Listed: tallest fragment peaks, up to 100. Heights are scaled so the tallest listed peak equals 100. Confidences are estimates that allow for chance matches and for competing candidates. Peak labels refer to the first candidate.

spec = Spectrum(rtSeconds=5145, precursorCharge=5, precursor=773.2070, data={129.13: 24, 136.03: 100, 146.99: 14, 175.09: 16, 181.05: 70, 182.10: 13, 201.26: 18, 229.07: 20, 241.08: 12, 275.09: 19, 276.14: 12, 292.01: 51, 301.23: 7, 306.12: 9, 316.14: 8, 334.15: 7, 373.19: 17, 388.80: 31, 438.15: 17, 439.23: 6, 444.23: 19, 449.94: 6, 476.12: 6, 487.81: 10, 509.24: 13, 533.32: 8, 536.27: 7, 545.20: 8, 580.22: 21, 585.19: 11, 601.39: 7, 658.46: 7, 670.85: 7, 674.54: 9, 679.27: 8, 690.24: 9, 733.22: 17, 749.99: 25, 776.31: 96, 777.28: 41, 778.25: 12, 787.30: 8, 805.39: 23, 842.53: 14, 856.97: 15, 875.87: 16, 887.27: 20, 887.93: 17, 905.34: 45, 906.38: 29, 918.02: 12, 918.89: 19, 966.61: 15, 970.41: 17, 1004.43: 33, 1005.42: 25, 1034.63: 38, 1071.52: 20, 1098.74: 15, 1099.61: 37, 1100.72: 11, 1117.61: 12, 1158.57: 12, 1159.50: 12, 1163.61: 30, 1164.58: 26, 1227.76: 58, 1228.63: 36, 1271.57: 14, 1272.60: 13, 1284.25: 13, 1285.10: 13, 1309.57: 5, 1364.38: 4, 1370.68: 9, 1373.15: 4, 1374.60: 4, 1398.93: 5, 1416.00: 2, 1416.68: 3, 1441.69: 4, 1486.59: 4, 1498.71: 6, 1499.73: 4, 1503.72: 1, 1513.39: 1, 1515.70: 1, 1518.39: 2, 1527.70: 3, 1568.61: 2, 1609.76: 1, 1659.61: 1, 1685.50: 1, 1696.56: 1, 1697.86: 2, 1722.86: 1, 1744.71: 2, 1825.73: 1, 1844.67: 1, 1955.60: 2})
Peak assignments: 136.03 imm. Y | 146.99 y1 | 275.09 b2-NH3 | 292.01 b2 | 301.23 y3 | 388.80 y8++ | 438.15 y4 | 439.23 y4 isotope | 509.24 y5 | 536.27 b4 | 580.22 y6 | 679.27 y7 | 776.31 y8 | 777.28 y8 isotope | 787.30 b21+++ | 887.27 y9-H2O | 905.34 y9 | 906.38 y9 isotope | 966.61 y18-H2O++ | 1004.43 y10 | 1005.42 y10 isotope | 1034.63 y29+++ | 1117.61 y11 | 1158.57 y21-H2O++ or y32+++ | 1271.57 y23-H2O++ | 1309.57 b23++ | 1373.15 b24++ | 1374.60 y13 | 1486.59 y14-NH3 | 1503.72 y14
Match: YQPFKPLSNGGIIILRDTSEEEEQLVEPVAAHGPK (confidence 99%)
PTMs: none; Chemical formula: C173H273N45O55; Calculated mass: 3860.9949 Da; Precursor error: +1.0 ppm; Cleavages seen: 16 of 34; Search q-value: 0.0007; Neutral mass: 3860.999 Da

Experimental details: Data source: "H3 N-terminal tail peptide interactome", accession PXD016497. Sampled organism(s): Xenopus laevis. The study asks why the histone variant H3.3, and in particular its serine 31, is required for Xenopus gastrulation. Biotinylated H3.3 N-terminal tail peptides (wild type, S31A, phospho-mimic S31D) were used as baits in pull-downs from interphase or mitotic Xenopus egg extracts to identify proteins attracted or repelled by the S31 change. The sample: material: egg extract; extract: biotinylated H3.3 N-terminal tail peptide pull-down, streptavidin beads. The protease here was trypsin. Peptides were fragmented with HCD and the spectra were recorded on Orbitrap Fusion. The fragment scans are low resolution (about ±0.5 m/z).